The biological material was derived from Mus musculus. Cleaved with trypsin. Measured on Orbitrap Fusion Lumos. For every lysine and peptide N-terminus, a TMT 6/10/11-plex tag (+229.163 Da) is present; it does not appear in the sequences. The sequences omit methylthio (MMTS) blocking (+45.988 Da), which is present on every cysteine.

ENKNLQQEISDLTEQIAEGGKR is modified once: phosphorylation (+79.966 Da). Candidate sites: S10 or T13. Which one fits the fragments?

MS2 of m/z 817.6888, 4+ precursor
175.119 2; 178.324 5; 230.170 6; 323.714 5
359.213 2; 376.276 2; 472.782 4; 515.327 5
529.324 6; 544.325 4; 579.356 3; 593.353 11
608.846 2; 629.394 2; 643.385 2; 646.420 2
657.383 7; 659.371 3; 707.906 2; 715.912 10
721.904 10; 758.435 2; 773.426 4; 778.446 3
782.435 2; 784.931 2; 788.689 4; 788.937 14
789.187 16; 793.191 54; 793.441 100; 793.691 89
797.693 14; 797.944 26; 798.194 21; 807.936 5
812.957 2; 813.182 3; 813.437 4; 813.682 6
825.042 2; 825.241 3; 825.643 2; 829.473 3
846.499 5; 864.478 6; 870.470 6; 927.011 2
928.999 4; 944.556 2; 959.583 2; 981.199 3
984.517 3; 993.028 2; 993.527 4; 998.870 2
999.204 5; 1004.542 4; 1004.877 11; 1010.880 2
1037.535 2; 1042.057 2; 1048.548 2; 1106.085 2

It is on S10, making the peptide ENKNLQQEIS[+79.9663]DLTEQIAEGGKR. The evidence from y_10++ at 659.371, y_11++ at 715.912 and y_12++ at 773.426 fits S10 and not T13.

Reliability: confident
Fragment annotation:
175.119	y_1
646.420	y_4
323.714	y_4++
846.499	y_6
959.583	y_7
544.325	y_8++
608.846	y_9++
659.371	y_10++
715.912	y_11++
773.426	y_12++
359.213	b_1
944.556	b_4
472.782	b_4++
529.324	b_5++
593.353	b_6++
657.383	b_7++
721.904	b_8++
778.446	b_9++
629.394	y_4-NH3
758.435	y_5-NH3
829.473	y_6-NH3
807.936	y_13-H3PO4++
864.478	y_14-H3PO4++
928.999	y_15-H3PO4++
993.028	y_16-H3PO4++
812.957	b_10-H3PO4++
870.470	b_11-H3PO4++
927.011	b_12-H3PO4++
1042.057	b_14-H3PO4++
1106.085	b_15-H3PO4++
793.191	precursor-H3PO4++++
813.182	precursor-H2O++++
813.437	precursor-NH3++++
230.170	cleaved tag
793.441	precursor-H3PO4++++ iso1
793.691	precursor-H3PO4++++ iso2
813.682	precursor-NH3++++ iso1
993.527	y_16-H3PO4++ iso1